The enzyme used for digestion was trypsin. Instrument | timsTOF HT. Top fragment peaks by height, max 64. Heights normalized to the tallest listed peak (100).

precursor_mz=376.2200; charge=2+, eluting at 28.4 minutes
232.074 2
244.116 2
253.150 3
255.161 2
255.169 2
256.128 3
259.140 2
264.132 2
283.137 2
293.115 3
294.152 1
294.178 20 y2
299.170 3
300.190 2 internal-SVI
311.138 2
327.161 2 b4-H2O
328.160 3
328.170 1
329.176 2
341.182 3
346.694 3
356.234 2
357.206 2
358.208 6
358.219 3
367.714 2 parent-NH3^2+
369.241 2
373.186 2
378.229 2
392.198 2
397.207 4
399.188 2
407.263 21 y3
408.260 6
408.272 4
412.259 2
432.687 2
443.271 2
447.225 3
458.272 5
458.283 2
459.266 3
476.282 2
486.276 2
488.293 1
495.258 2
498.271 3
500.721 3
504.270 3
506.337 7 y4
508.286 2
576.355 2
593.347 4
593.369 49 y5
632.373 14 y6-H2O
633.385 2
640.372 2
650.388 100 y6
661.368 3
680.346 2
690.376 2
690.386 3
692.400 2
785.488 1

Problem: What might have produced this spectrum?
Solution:
* TGSVIFK [0.99]

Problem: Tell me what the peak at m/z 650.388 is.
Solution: The peak at m/z 650.388 is y6: the last 6 residues (GSVIFK), charge 1+.

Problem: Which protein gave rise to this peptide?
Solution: Tetrahedral aminopeptidase (NEF87_002436, A0ABY6HRL5), residues 47 to 53.